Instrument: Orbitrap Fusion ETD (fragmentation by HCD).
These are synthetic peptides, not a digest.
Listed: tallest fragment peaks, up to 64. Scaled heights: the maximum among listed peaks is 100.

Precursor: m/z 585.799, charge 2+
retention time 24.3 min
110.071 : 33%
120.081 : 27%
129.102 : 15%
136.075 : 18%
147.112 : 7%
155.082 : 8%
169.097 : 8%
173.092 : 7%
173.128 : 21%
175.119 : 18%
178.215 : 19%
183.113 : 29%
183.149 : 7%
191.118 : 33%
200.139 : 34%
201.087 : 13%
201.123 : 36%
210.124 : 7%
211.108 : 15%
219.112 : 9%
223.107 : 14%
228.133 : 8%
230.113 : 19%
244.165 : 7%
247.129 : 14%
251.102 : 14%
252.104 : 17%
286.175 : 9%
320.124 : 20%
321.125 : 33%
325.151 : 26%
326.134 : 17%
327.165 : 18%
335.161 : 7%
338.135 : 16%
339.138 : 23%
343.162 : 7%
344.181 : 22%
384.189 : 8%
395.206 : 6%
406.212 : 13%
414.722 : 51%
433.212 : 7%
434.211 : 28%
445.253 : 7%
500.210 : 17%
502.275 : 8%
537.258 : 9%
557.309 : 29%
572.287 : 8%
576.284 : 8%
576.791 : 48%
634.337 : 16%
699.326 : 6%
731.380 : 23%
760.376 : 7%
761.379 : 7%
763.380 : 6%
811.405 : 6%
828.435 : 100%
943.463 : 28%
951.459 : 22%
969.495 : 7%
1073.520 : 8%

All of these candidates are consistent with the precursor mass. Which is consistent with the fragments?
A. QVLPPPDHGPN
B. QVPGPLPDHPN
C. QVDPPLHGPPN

The peptide is QVDPPLHGPPN (C).

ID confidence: 99%
Fragment matches: 110.071 = Imm-H, 155.082 = int(GP), 200.139 = a_2, 210.124 = b_2-H2O, 211.108 = b_2-NH3, 228.133 = b_2, 230.113 = y_2, 325.151 = b_3-H2O, 326.134 = b_3-NH3, 327.165 = y_3, 343.162 = b_3, 384.189 = y_4, 406.212 = y_8-NH3^2, 414.722 = y_8^2, 445.253 = int(PPLH), 502.275 = int(PPLHG), 537.258 = b_5, 576.791 = prec-H2O^2, 634.337 = y_6, 731.380 = y_7, 811.405 = y_8-NH3, 828.435 = y_8, 943.463 = y_9